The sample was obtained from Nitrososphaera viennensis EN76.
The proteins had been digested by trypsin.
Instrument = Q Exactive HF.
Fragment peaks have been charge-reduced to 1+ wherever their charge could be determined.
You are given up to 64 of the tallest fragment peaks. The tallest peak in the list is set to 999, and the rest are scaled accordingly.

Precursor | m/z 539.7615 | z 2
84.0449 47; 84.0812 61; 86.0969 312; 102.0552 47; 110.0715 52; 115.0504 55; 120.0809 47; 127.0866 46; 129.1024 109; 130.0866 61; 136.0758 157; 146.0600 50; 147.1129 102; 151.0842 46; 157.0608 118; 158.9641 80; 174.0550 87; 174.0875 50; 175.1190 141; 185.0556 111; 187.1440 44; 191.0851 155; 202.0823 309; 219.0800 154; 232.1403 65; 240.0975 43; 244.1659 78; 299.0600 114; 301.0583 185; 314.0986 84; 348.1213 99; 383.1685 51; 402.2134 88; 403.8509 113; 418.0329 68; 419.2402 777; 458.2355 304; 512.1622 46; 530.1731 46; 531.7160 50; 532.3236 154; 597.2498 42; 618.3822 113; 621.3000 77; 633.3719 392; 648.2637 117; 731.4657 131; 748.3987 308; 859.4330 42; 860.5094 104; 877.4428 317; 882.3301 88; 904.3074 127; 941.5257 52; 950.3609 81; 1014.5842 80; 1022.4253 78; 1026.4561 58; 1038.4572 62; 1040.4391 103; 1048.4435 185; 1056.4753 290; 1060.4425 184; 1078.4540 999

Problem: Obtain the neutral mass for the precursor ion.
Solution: First m/z − 1.00728, then × 2: 1077.508 Da.

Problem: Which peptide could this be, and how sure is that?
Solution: SNEDTIPFR (prob. 99%)

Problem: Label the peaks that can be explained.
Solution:
175.1190: y1
419.2402: y3
532.3236: y4
633.3719: y5
748.3987: y6
877.4428: y7
202.0823: b2
402.2134: y3-17
859.4330: y7-18
185.0556: b2-17
314.0986: b3-17
530.1731: b5-17
174.0875: a2
84.0449: immonium E-18
86.0969: immonium L/I
102.0552: immonium E
120.0809: immonium F

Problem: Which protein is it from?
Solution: Uncharacterized protein (NVIE_027040, A0A060HVB6), residues 180 to 188.